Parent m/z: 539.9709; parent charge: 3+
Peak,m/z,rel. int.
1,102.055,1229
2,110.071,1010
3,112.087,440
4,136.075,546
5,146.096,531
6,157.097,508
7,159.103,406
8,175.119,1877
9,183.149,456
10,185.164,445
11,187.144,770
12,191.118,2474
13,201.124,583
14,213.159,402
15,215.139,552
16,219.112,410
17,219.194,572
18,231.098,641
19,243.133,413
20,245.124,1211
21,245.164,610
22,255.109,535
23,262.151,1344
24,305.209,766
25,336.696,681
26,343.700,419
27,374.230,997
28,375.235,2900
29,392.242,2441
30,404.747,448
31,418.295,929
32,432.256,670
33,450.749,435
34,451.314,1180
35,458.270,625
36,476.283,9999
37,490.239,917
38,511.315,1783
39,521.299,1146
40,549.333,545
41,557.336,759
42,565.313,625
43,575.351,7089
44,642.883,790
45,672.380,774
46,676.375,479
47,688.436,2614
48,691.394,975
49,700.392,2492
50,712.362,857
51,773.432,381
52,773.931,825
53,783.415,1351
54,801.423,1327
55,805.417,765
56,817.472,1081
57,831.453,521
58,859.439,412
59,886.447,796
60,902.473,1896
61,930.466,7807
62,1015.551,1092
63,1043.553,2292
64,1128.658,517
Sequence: AFDRPITELVTLSR [firm, 99%]
Modifications: none; Chemical formula: C72H120N20O22; Monoisotopic mass: 1616.8886 Da; Precursor error: +1.4 ppm; Matched intensity: 73%; Organism: Phaeodactylum tricornutum; Neutral mass: 1616.891 Da
Ions assigned:
102.055,E immonium
112.087,R-NH3 immonium
175.119,y1
185.164,int. LV-CO
187.144,int. IT-CO
191.118,a2
201.124,int. VT
213.159,int. LV
215.139,int. IT
219.112,b2
231.098,int. TE
243.133,int. EL
245.124,y2-NH3
262.151,y2
375.235,y3
458.270,y4-H2O
476.283,y4
490.239,b4
557.336,y5-H2O
575.351,y5
642.883,y11++
688.436,y6
691.394,y12-H2O++
700.392,y12++
773.432,a7
773.931,y13++
783.415,b7-H2O
801.423,b7
817.472,y7
902.473,a8
930.466,b8
1015.551,a9
1043.553,b9
1128.658,y10

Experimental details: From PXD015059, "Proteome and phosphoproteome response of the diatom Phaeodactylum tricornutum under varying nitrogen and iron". The specimen is from Phaeodactylum tricornutum. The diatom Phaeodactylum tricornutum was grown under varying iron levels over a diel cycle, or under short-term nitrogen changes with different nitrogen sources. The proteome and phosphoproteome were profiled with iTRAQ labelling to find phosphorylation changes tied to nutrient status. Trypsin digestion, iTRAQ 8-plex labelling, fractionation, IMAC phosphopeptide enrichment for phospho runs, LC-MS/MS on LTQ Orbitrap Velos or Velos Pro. Sample conditions: material: cells. Protease for the digest: trypsin. What were the spectra measured on? LTQ Orbitrap Velos.